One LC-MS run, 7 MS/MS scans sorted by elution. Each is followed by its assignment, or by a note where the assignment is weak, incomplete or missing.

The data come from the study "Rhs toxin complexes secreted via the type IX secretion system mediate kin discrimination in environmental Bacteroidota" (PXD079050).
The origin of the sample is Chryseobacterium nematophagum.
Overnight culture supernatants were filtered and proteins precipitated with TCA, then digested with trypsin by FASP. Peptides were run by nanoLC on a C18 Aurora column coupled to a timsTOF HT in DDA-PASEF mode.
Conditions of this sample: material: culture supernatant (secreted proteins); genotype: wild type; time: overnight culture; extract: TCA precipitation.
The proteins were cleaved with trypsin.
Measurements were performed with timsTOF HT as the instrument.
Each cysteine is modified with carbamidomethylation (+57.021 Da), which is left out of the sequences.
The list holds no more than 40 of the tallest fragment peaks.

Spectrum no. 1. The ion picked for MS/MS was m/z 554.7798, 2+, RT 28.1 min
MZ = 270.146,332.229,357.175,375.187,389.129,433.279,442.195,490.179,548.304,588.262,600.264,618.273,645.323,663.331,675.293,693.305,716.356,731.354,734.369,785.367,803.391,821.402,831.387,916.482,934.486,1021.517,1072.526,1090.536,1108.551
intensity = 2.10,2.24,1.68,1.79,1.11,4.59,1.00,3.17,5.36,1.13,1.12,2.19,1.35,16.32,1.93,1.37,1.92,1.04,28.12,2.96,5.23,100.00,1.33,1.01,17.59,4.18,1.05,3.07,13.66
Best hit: SSLINAMMNK (confidence 80%)
Labelled peaks:
y7	821.402
y8	934.486
precursor	1108.551
y9	1021.517
b3-H2O	270.146
b8-NH3	831.387

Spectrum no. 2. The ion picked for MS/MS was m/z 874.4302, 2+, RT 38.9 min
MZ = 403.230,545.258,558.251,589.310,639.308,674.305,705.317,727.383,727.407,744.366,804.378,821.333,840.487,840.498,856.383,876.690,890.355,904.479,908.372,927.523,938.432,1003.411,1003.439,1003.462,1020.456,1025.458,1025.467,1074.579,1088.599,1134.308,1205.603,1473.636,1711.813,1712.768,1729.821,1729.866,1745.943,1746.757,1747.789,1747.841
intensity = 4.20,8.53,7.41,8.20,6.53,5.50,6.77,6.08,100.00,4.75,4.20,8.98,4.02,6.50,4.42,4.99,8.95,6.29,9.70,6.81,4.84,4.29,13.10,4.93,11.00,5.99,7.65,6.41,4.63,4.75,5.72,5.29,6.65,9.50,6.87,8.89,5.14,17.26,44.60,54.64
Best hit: no reliable match

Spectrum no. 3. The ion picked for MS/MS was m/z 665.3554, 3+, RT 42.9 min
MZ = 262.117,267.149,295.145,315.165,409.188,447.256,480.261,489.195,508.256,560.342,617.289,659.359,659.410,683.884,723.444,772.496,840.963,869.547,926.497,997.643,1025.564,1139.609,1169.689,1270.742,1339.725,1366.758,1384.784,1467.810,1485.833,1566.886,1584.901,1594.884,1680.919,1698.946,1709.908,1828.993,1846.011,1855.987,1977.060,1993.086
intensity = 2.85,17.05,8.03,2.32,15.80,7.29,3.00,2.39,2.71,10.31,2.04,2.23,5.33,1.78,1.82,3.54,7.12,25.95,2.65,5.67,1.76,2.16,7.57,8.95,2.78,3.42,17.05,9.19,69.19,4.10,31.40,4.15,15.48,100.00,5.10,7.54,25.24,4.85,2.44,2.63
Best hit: unidentified
Seems to contain ions of: FFNVTNTGDKPLVLSNVK (3+), giving b2 295.145, b3 409.188, y4 447.256, b4 508.256, y5 560.342, y6 659.410, y7 772.496, y8 869.547, y9 997.643, y11 1169.689, y12 1270.742, y13 1384.784, y14 1485.833, y15 1584.901, y16 1698.946, y17 1846.011

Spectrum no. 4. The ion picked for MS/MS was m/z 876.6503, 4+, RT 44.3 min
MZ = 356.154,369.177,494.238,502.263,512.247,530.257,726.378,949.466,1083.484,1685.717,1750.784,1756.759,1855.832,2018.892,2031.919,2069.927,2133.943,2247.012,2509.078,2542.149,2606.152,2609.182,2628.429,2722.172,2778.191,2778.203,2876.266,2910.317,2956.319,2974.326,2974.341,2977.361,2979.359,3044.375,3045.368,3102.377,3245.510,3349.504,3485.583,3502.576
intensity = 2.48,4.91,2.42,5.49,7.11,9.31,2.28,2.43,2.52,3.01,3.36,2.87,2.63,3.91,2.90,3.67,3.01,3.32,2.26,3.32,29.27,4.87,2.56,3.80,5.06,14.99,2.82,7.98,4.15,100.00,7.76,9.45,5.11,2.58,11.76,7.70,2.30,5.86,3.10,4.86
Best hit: unknown

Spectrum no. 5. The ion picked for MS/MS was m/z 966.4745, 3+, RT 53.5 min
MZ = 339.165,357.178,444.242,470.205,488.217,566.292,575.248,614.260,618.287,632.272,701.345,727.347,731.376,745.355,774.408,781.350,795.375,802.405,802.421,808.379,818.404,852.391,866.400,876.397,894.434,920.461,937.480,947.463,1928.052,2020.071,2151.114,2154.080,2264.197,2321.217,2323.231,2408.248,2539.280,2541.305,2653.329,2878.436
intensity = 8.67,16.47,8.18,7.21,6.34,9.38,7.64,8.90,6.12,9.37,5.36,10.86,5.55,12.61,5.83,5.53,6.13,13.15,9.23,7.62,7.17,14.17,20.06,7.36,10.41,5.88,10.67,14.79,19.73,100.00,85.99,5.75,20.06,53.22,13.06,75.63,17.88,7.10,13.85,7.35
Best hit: EVNM(ox)SGIMPGNYIISVETQTQTVNKK (confidence 40%)
Labelled peaks:
y18	2020.071
y19	2151.114
y22	2408.248
y21	2321.217
y20	2264.197

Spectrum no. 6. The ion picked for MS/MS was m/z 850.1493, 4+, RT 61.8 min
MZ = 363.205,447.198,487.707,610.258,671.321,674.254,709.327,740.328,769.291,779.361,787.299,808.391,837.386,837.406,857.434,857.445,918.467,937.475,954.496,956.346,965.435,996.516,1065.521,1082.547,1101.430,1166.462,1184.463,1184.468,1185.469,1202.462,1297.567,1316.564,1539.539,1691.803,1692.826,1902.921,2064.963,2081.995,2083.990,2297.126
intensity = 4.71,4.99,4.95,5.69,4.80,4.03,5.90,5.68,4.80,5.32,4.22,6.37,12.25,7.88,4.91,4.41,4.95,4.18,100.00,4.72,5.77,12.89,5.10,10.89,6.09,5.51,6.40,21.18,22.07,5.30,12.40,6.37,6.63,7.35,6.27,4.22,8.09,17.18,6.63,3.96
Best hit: unassigned
Seems to contain ions of: ENQWDNWQTLYGGIQGFNYQPGYEYVVK (4+), giving b6 787.299, y7 857.445, y8 954.496, y9 1082.547, y14 1691.803, y18 2081.995

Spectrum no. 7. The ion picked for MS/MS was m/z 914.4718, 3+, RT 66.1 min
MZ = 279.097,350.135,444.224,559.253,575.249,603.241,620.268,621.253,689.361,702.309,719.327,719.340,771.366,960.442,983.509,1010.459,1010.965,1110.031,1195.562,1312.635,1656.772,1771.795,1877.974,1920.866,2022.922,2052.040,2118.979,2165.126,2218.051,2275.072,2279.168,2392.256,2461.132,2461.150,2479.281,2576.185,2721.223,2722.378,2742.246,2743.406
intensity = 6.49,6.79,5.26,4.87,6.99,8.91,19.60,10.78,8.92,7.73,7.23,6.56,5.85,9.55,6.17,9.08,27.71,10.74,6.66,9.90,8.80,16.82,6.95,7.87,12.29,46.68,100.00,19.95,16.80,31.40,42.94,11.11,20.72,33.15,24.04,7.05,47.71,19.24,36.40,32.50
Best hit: not identified
Seems to contain ions of: YDANGVVTFDTQDTGFVHSSYGMVK (3+), giving b2 279.097, b3 350.135, b6 620.268, b7 719.340, y7 771.366, y12 1312.635, y15 1656.772, y16 1771.795, y19 2118.979, y20 2218.051, y21 2275.072